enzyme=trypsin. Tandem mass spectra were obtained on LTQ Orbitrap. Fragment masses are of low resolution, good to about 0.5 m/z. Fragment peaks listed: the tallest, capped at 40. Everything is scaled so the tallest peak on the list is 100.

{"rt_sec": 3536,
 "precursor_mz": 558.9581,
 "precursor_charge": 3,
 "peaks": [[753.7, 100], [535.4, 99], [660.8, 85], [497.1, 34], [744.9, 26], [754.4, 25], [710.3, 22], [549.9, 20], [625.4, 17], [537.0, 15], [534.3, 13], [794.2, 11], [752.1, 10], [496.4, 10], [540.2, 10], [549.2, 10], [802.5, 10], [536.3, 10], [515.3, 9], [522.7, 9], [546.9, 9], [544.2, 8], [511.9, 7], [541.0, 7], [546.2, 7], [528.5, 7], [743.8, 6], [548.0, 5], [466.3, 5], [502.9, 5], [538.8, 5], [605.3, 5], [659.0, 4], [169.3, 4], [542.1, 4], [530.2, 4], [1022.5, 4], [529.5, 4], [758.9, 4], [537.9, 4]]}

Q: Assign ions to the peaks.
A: b2+ = 169.3, y4+ = 466.3, y14-H2O+++ = 497.1, y9++ = 511.9, y15+++ = 535.4, b11-H2O++ = 538.8, b6+ = 540.2, b12++ = 605.3, y11++ or a7+ = 625.4, y12++ = 660.8, b8+ or y13++ = 710.3, y14-H2O++ = 744.9, y14++ = 753.7, y15++ = 802.5, y9+ = 1022.5

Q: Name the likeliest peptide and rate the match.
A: APSVANIGSHC(+57.02)DLSLK(+6.02) (firm)

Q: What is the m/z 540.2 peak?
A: The annotation at m/z 540.2 is b6+, which stands for the first 6 residues (APSVAN), charge 1+.

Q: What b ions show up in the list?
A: b2, b6 and b12.

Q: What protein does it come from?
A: Filamin-A (Flna, Q8BTM8), residues 2150 to 2165.

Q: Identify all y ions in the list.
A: y4, y9, y12, y14 and y15.